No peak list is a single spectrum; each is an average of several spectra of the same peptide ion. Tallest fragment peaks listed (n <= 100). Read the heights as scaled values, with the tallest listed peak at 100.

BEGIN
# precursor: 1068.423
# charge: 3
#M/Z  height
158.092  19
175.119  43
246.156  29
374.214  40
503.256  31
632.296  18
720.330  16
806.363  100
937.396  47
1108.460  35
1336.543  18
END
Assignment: NASNDGSEGM(+15.99)LGAGTGMDAN(+0.98)GGNGNMSSEEQAR - tentative, 40% / N(+0.98)ASNDGSEGM(+15.99)LGAGTGMDANGGNGNMSSEEQAR - speculative, 25% / NASN(+0.98)DGSEGMLGAGTGM(+15.99)DANGGNGNMSSEEQAR - speculative, 10% / NASN(+0.98)DGSEGM(+15.99)LGAGTGMDANGGNGNMSSEEQAR - speculative, 10%
The doubt is over which residue is modified.
From protein: Peptidoglycan-associated lipoprotein (pal, P0A912)
Protein positions: 27-59
Ion assignments (first sequence):
m/z 158.09: a2
m/z 175.12: y1
m/z 246.16: y2
m/z 374.21: y3
m/z 503.26: y4
m/z 632.30: y5
m/z 806.36: y7
m/z 937.40: y8
m/z 1108.46: y10
m/z 1336.54: y13

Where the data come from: The biological material was derived from Escherichia coli. Fragmentation = HCD.